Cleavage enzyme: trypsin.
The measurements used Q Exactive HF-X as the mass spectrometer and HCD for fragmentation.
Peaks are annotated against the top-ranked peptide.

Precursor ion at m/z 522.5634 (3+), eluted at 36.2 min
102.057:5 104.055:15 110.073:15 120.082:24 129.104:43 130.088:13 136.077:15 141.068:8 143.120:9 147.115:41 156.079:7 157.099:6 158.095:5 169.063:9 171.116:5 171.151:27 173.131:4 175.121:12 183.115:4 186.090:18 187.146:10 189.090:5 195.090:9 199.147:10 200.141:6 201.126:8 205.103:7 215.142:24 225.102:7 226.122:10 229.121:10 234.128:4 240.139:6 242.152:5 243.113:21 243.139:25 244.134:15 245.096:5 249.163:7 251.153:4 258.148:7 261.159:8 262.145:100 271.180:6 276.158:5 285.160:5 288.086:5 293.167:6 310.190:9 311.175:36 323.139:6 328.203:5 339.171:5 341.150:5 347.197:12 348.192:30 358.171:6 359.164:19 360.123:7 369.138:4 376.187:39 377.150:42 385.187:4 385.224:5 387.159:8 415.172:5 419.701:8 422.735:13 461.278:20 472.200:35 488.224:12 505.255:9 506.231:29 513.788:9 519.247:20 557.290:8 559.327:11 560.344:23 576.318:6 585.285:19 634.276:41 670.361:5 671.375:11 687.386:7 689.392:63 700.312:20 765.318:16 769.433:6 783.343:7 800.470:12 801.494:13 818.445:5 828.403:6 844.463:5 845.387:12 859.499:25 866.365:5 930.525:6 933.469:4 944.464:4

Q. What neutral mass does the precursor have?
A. Taking the proton mass 1.00728 off the m/z and then multiplying by 3 gives 1564.668 Da.

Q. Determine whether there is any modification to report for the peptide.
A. None.

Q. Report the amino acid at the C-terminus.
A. Lysine, K.

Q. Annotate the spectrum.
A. y1+ = 147.115 | y2+ = 276.158 | y3+ = 347.197 | y5+ = 519.247 | y6+ = 634.276 | y7+ = 765.318 | y8+ = 866.365 | b2+ = 195.090 | b5+ = 472.200 | b6+ = 585.285 | b7+ = 700.312 | y1-H2O+ = 129.104 | y1-NH3+ = 130.088 | y2-H2O+ = 258.148 | a6+ = 557.290 | precursor++ = 783.343 | int DGD = 288.086 | imm. E = 102.057 | imm. M = 104.055 | imm. H = 110.073 | imm. Y = 136.077

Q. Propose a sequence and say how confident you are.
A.
1. HGGYGLDTMDGDAEK	99%
Likely co-fragmented peptide: ANGIEVISNK/2 at m/z 522.79, with b2+ = 186.090 | b3+ = 243.113 | y2+ = 261.159 | y3+ = 348.192 | y4+ = 461.278 | y5+ = 560.344 | y6+ = 689.392 | y8+ = 859.499